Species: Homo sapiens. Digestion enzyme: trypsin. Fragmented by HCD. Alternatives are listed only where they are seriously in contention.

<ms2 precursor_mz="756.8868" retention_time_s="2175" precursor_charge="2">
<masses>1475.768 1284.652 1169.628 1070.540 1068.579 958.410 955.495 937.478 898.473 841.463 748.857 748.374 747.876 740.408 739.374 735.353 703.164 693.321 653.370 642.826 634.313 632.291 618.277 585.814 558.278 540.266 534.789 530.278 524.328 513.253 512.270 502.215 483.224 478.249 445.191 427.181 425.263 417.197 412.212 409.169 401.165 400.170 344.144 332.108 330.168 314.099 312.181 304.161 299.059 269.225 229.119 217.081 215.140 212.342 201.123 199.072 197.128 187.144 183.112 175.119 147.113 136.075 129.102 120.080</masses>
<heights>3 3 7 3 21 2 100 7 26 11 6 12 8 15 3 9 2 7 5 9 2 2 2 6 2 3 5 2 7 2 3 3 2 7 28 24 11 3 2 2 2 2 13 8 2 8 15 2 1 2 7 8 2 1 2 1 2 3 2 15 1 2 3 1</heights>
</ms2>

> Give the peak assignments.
{"175.119": "y1 +R", "312.181": "y2 +H", "425.263": "y3 +I", "524.328": "y4 +V", "653.370": "y5 +E", "740.408": "y6 +S", "841.463": "y7 +T", "898.473": "y8 +G", "955.495": "y9 +G", "478.249": "y9 2+", "1068.579": "y10 +L", "534.789": "y10 2+", "1169.628": "y11 +T", "1284.652": "y12 +N[Deamidated]", "642.826": "y12 2+", "229.119": "b2 +LD", "344.144": "b3 +N[Deamidated]", "445.191": "b4 +T", "558.278": "b5 +L", "937.478": "y9-H2O", "634.313": "y12-NH3 2+", "427.181": "b4-H2O", "540.266": "b5-H2O", "201.123": "a2", "417.197": "a4", "530.278": "a5", "747.876": "p-H2O 2+", "748.374": "p-NH3 2+", "187.144": "int(TL-CO)", "197.128": "int(TL-H2O)", "199.072": "int(N[Deamidated]T-H2O)", "215.140": "int(TL)", "217.081": "int(N[Deamidated]T)", "314.099": "int(DN[Deamidated]T-H2O)", "330.168": "int(N[Deamidated]TL)", "332.108": "int(DN[Deamidated]T)"}

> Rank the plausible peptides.
1. LDN[Deamidated]TLGGTSEVIHR (0.99)

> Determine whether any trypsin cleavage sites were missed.
The peptide contains none.

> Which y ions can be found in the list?
y1, y2, y3, y4, y5, y6, y7, y8, y9, y10, y11 and y12.

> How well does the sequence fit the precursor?
That is an error of +0.7 ppm, since the calculated m/z is 756.8863.

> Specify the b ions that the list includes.
b2, b3, b4 and b5.